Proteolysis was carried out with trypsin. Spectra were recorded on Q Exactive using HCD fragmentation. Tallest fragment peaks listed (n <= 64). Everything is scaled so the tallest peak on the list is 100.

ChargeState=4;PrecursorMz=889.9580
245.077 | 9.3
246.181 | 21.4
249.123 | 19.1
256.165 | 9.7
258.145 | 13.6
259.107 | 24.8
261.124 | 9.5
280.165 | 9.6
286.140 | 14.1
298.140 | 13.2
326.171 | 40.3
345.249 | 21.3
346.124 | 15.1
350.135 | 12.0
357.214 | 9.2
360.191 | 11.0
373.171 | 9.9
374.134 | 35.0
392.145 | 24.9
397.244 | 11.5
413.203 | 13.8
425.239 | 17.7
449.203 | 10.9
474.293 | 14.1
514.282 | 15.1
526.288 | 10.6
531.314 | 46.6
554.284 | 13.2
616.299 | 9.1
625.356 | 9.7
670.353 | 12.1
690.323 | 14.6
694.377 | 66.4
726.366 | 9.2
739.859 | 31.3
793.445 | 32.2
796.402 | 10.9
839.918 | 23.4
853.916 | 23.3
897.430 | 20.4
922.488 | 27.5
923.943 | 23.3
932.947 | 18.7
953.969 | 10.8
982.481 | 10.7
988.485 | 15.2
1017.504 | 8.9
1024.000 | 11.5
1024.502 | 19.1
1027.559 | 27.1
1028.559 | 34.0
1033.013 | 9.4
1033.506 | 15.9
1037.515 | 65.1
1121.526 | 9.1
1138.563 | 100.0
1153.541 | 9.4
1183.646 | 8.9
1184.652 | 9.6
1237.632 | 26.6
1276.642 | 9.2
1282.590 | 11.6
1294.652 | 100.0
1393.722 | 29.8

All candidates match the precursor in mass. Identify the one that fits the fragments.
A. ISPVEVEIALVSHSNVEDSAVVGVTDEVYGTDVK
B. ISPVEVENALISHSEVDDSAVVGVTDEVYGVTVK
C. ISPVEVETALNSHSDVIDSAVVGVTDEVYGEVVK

(C)
The counts of b and y ions that match are 5 for A, 4 for B and 18 for C.

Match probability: 99%
Ion assignments: 245.08 DE internal | 246.18 y2 | 256.17 VVG internal | 258.15 SAV internal | 280.17 b3-H2O | 286.14 GEV internal | 326.17 PVE internal | 345.25 y3 | 346.12 TDE internal | 350.14 YGE internal | 357.21 SAVV internal | 373.17 DSAV internal | 397.24 b4 | 413.20 SPVE internal | 425.24 PVEV internal | 449.20 EVYG internal | 474.29 y4 | 514.28 y5-NH3 | 526.29 b5 | 531.31 y5 | 554.28 PVEVE internal | 625.36 b6 | 694.38 y6 | 793.45 y7 | 839.92 b16++ | 922.49 y8 | 953.97 b18++ | 988.49 b19-H2O++ | 1024.00 b20-H2O++ | 1024.50 b20-NH3++ | 1033.01 b20++ | 1033.51 b20++ iso1 | 1037.52 y9 | 1138.56 y10 | 1237.63 y11 | 1276.64 y12-H2O | 1294.65 y12 | 1393.72 y13